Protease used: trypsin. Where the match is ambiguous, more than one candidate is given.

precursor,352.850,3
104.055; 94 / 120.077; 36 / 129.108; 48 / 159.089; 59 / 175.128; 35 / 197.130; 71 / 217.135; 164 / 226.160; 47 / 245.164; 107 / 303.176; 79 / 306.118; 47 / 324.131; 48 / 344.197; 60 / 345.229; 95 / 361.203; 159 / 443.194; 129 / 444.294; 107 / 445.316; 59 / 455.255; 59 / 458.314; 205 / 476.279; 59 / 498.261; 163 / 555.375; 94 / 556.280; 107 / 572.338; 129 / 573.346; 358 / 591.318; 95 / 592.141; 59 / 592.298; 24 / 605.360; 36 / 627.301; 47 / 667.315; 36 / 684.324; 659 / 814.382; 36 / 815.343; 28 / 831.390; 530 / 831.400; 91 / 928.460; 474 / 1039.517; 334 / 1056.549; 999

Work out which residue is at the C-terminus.
R = arginine.

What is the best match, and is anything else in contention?
1) KPFGEHWR - high, 99%

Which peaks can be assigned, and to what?
159.089 immonium W
226.160 b(2)
324.131 int GEH
345.229 a(3)
361.203 y(2)
498.261 y(3)
627.301 y(4)
684.324 y(5)
814.382 y(6)-NH3
831.390 y(6)
928.460 y(7)
1056.549 p